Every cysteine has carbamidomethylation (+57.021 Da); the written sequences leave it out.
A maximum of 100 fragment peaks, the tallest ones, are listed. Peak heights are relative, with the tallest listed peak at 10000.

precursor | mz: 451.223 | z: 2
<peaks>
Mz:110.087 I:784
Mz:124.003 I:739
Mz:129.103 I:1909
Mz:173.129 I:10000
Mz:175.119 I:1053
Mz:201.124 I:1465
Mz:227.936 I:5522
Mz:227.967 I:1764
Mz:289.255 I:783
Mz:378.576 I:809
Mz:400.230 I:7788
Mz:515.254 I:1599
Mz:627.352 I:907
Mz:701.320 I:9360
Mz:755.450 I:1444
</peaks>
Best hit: SLGEDPQR (prob. 0.98)
Explained intensity: 68%
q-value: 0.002
Peak annotations:
175.12 → y1
400.23 → y3
515.25 → y4
701.32 → y6
201.12 → b2
173.13 → a2

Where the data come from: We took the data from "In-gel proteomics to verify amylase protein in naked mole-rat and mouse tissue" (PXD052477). The study covers Mus musculus and Heterocephalus glaber. Sample details: extract: in-gel tryptic digest. The proteins underwent trypsin digestion. MS2 spectra: HCD, acquired on Orbitrap Exploris 480.